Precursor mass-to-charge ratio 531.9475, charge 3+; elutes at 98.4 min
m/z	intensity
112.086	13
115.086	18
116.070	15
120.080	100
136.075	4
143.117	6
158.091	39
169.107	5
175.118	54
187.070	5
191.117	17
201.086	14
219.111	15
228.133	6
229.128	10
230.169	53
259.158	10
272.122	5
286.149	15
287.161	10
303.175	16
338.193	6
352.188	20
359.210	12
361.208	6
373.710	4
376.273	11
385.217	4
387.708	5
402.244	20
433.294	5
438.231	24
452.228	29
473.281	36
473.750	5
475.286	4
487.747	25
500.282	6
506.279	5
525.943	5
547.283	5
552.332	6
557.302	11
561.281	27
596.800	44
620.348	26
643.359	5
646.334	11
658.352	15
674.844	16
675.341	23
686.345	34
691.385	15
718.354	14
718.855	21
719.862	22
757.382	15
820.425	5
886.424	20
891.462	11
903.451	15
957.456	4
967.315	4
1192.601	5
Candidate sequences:
1) (+229.16)-MRGEAEAFAVGAR (99%)
PTMs: a TMT 6/10/11-plex tag on the N-terminus; Theoretical neutral mass: 1592.8296 Da; Error: -5.6 ppm; Bond coverage: 11 of 12; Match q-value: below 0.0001; Source protein: Flotillin-1 (Flot1, Q9Z1E1); Location: 318-330; Species: Rattus norvegicus; Residues whose order the peaks leave open: G3-E4
Ions assigned: 120.080 F immonium; 175.118 y(1); 230.169 whole tag; 596.800 b(9)(2+); 158.091 y(1)-NH3; 473.281 y(5); 686.345 b(4)-NH3; 452.228 b(6)(2+); 561.281 b(8)(2+); 620.348 y(6); 487.747 b(7)(2+); 675.341 b(11)(2+)+i; 352.188 b(4)(2+); 886.424 b(6)-NH3; 402.244 y(4); 191.117 int(AF-CO); 303.175 y(3); 674.844 b(11)(2+); 219.111 int(AF); 903.451 b(6); 691.385 y(7); 757.382 b(5)-NH3; 286.149 y(3)-NH3; 201.086 int(EA); 112.086 R-NH3 immonium; 891.462 y(9); 646.334 b(10)(2+); 557.302 b(3)-NH3; 229.128 y(2)-NH3; 259.158 b(2)(2+); 500.282 b(2)-NH3; 228.133 int(AVG); 361.208 b(1); 820.425 y(8); 387.708 b(5)(2+); 525.943 p-H2O(3+); 1192.601 b(9); 272.122 int(AEA); 187.070 int(GE); 957.456 b(7)-NH3; 385.217 y(4)-NH3

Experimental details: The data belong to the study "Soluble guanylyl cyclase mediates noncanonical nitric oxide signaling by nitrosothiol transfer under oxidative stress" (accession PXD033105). The study covers Mus musculus and Rattus norvegicus. The digestion used trypsin. Spectrometer: Q Exactive HF.